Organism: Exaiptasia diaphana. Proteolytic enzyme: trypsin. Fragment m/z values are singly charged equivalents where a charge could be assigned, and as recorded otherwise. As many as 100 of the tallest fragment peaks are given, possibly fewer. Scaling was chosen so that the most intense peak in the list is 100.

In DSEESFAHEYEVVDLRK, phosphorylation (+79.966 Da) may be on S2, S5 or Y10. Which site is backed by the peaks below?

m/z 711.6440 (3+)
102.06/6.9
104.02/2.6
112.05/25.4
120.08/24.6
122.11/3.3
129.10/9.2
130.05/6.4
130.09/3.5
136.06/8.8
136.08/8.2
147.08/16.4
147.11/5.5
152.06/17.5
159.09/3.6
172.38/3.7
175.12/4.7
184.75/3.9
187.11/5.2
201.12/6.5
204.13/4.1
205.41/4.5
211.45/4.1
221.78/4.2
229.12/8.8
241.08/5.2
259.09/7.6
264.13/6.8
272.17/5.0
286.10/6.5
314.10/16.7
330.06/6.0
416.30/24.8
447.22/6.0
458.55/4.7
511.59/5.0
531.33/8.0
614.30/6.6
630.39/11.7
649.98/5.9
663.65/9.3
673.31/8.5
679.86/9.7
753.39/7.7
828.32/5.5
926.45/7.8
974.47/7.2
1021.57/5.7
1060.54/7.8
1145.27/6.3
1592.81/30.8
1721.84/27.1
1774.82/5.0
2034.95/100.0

y13 at 1592.81 and y14 at 1721.84: consistent with S2, not with S5. On the basis of y11^2 at 679.86, y13 at 1592.81 and y14 at 1721.84, the site that fits is S2, not Y10. The modification is placed on S2, which gives DS[+79.9663]EESFAHEYEVVDLRK.

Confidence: 85%
Other candidates: DSEES[+79.9663]FAHEYEVVDLRK - 10%
Peak identities for the leading candidate:
y1 +K 147.11
y3 +LR 416.30
y4 +D 531.33
y5 +V 630.39
y8 +YEV 1021.57
y11^2 +AHE 679.86
y12^2 +F 753.39
y13 +S 1592.81
y14 +E 1721.84
y1-H2O 129.10
y1-NH3 130.09
b3-H3PO4 314.10
E immonium 102.06
F immonium 120.08
Y immonium 136.08